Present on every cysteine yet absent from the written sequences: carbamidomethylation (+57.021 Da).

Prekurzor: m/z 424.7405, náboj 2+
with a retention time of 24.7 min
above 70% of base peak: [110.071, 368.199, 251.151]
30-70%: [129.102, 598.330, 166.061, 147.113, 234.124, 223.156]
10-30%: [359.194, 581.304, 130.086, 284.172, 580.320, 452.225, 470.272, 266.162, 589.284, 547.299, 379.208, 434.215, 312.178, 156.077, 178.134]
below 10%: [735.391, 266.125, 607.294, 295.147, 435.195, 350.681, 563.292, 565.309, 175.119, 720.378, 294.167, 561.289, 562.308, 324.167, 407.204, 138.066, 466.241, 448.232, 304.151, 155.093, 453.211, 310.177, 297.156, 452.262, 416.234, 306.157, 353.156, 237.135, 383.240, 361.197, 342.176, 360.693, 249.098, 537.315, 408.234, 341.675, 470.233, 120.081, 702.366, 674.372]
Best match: LHQSVHK
ID confidence: 99%
Close rivals: none close
Chemical formula: C37H61N13O10
Monoisotopic mass: 847.4664 Da
Order not fixed by the main ion series: none
Marked peaks: {"110.07": "immonium H", "129.10": "y_1-H2O", "130.09": "y_1-NH3", "147.11": "y_1", "223.16": "a_2", "237.14": "int. VH", "251.15": "b_2", "266.13": "int. HQ", "266.16": "y_2-H2O", "284.17": "y_2", "306.16": "int. SVH-H2O", "324.17": "int. SVH", "353.16": "int. HQS", "359.19": "y_6-H2O^2+", "361.20": "b_3-H2O", "368.20": "y_6^2+", "379.21": "b_3", "383.24": "y_3", "448.23": "b_4-H2O", "452.23": "int. HQSV", "452.26": "y_4-H2O", "466.24": "b_4", "470.27": "y_4", "537.32": "a_5", "547.30": "b_5-H2O", "565.31": "b_5", "580.32": "y_5-H2O", "581.30": "y_5-NH3", "598.33": "y_5", "674.37": "a_6", "702.37": "b_6", "735.39": "y_6"}

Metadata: The sample was digested using trypsin. Instrument = Orbitrap Exploris 480; fragmentation = HCD.